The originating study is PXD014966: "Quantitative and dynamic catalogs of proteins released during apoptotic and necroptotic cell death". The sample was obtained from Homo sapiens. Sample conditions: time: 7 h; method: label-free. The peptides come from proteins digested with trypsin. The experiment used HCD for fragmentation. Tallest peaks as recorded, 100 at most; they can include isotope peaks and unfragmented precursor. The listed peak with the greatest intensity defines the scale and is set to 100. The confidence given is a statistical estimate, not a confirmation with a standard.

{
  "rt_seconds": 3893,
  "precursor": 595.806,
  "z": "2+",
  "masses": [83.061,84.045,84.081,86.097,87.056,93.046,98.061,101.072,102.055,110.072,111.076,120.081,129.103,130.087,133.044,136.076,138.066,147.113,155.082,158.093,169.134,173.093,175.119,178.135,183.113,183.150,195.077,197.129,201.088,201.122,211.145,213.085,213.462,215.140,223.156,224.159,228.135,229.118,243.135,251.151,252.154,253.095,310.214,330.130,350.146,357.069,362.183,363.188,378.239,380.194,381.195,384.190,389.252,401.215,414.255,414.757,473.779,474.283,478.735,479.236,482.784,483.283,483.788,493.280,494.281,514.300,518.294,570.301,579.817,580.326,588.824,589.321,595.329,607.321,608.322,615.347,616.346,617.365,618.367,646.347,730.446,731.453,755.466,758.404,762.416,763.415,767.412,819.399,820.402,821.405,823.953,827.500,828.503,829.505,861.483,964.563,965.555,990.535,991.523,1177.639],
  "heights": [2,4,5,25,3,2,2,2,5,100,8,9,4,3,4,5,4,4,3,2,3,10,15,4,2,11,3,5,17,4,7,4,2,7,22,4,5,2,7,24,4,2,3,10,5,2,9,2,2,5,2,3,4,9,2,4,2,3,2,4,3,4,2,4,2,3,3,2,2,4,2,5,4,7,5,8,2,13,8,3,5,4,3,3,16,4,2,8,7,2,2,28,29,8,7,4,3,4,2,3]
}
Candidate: AEEVFTLPER (firm, 99%)
PTMs: none
Elemental formula: C53H83N13O18
Matched intensity: 23%
Backbone bonds with an ion: 7 of 9
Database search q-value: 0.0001
Protein's organism: Homo sapiens
Precursor neutral mass: 1189.597 Da
Residues the ladder does not order: A1-E2, P8-E9
Ion assignments:
* 84.05 = imm(E-H2O)
* 86.10 = imm(L/I)
* 102.06 = imm(E)
* 120.08 = imm(F)
* 158.09 = y1-NH3
* 173.09 = a2
* 175.12 = y1
* 201.09 = b2
* 330.13 = b3
* 384.19 = y3-NH3
* 401.22 = y3
* 514.30 = y4
* 615.35 = y5
* 616.35 = y5 13C
* 762.42 = y6
* 763.42 = y6 13C
* 861.48 = y7
* 990.54 = y8
Probable co-eluting peptide: HLEINPDHPIVETLR, 3+, precursor 594.99. Ions: b2 251.15, b3 380.19, y3 389.25, b4 493.28, y4 518.29, b5 607.32, y5 617.37, y6 730.45, b7 819.40, y7 827.50, y8 964.56